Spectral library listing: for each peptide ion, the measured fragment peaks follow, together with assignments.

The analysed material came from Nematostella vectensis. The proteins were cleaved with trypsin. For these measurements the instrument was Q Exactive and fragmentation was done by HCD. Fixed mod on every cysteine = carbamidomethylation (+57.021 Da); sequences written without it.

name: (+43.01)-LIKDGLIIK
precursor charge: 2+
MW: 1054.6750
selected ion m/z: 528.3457
MZ	Intensity	label
73.876	24
74.061	34
84.045	45
84.081	168	immonium K-NH3
86.097	1000	immonium L/I
87.056	15
88.040	20	immonium D
101.072	18
102.055	35
104.053	22
110.072	73
120.081	199
129.102	485	a1+
130.065	28
130.086	112	y1-NH3+
136.076	69
147.113	204	y1+
157.097	131	b1+
157.133	28
159.092	46
165.055	15
169.134	20
175.119	48
182.081	24
183.149	14
185.129	30
185.165	17
186.123	22
187.144	23
197.128	27
199.180	140	int(LI-CO)
201.123	106
213.160	17
215.139	29
217.137	15
226.119	16
227.102	20
227.175	46	int(LI)
229.118	49
230.129	17
242.186	47	a2+
244.130	18	int(KD)
260.197	91	y2+
270.181	18	b2+
284.197	33	int(GLI)
286.140	31	int(DGL)
298.211	16
385.245	26	y7-NH3++
393.758	77	y7++
399.224	31	int(DGLI)
414.234	22	int(IKDG)
450.300	37	y8++
506.842	81
519.832	24	parent-NH3++
543.387	23	y5+
584.252	16
640.403	59	y6-H2O+
658.414	59	y6+
715.290	18
753.489	22
786.508	100	y7+
794.424	14
828.367	17
899.586	19	y8+
Probability: 90%

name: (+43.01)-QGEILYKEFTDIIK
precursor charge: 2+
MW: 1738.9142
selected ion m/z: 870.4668
MZ	Intensity	label
120.081	617	immonium F
129.066	139
129.102	590	y1-H2O+
130.087	365	y1-NH3+
131.118	164
136.076	422	immonium Y
144.077	141	a1+
147.113	739	y1+
172.072	697	b1+
201.123	109
212.066	101	b2-NH3+
229.093	238	b2+
240.098	137
258.108	213
258.145	98	int(KE)
260.197	465	y2+
274.122	393
300.156	175	int(GEI)
313.114	135
315.129	212
341.109	469	b3-NH3+
346.175	110
358.136	1000	b3+
373.281	224	y3+
411.186	100
437.185	208
454.192	291	b4-NH3+
471.220	707	b4+
567.276	92	b5-NH3+
584.307	200	b5+
607.289	95
621.289	125
650.337	147
691.898	109	y11++
692.398	167	y11++ isotope
734.368	115
736.422	192	y6+
737.355	217
738.374	93
784.349	110
784.930	280	y13++
808.409	255
839.952	107
840.452	428
847.455	140	y7-H2O+
848.957	361
861.951	303	parent-NH3++
862.450	383	parent-NH3++ isotope
865.466	311	y7+
879.434	253
897.442	168
980.481	214
982.503	121
993.559	447	y8+
1010.523	210
1091.531	100
1109.548	94
1123.612	107
1156.624	544	y9+
1240.590	94
1269.710	393	y10+
1367.646	118	b11+
1368.653	174	b11+ isotope
1383.797	125
Probability: 90%